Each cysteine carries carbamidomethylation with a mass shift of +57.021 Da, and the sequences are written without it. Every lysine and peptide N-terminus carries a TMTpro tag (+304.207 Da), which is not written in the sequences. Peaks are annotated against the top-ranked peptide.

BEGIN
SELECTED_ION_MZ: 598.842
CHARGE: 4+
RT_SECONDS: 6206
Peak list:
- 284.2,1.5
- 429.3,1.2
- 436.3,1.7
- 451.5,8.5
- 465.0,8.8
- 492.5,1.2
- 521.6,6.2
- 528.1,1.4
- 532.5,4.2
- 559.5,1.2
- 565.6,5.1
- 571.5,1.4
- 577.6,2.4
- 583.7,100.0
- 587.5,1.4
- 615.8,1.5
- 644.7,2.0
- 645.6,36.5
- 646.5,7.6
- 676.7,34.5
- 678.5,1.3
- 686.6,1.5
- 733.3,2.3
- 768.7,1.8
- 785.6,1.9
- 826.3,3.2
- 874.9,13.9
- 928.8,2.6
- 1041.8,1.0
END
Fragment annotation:
y12(2+) 676.7
y12(3+) 451.5
y13(2+) 733.3
y15(2+) 826.3
y16(2+) 874.9
y16(3+) 583.7
b3 532.5
b4 645.6
b7 928.8
b7(2+) 465.0
b8(2+) 521.6
b4 isotope 646.5
Interpretation: LGGIPDALPTVAAPRPVCQR
Conf.: 90%
Modifications: only the fixed ones | Molecular formula: C99[13C]7H179N29[15N]2O29S | Share of listed intensity explained: 89% | Cleavages seen: 5 of 19 | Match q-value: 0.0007 | Protein: Programmed cell death protein 2-like (PDCD2L, Q9BRP1) | Position in protein: 32-51 | Species: Homo sapiens | Observed mass: 2391.339 Da

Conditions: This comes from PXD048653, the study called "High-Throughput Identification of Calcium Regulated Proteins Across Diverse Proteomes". Species: Homo sapiens. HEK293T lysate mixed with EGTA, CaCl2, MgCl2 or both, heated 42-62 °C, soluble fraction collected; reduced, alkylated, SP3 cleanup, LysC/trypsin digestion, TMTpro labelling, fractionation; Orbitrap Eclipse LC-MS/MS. Peptides were generated by digestion with trypsin. Spectra were acquired by CID fragmentation; the instrument was Orbitrap Eclipse. Fragment tolerance: 0.5 m/z.